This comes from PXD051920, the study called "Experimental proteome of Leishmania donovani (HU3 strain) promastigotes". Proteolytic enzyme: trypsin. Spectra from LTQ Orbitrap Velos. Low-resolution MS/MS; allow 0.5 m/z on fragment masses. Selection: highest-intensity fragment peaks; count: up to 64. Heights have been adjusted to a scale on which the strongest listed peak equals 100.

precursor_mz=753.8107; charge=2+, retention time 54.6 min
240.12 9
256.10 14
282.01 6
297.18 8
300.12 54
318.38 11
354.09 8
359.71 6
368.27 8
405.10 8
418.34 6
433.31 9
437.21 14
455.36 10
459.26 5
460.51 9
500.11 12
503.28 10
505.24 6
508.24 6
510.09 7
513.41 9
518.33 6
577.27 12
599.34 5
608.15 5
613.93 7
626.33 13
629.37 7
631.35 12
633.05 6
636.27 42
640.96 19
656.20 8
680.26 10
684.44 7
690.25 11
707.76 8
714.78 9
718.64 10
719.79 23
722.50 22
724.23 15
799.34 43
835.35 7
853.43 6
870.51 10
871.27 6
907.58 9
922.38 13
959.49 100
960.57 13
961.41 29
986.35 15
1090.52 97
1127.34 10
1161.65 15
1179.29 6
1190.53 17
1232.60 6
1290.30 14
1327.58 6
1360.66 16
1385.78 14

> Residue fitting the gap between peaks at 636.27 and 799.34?
Difference 163.07, in line with tyrosine (Y) (residue mass 163.06).

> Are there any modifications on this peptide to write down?
Yes. To be listed: carbamidomethylation on C6 and carbamidomethylation on C9.

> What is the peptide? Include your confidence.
{"SETVMC[+57.0215]YNC[+57.0215]SQK": "99%"}

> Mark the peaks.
{"300.12": "b3-H2O", "318.38": "b3", "505.24": "y4-NH3", "636.27": "y5", "690.25": "b6-H2O", "799.34": "y6", "853.43": "b7-H2O", "959.49": "y7", "960.57": "y7 isotope", "1090.52": "y8", "1127.34": "b9-H2O", "1232.60": "b10", "1360.66": "b11"}

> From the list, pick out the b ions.
b3, b10 and b11.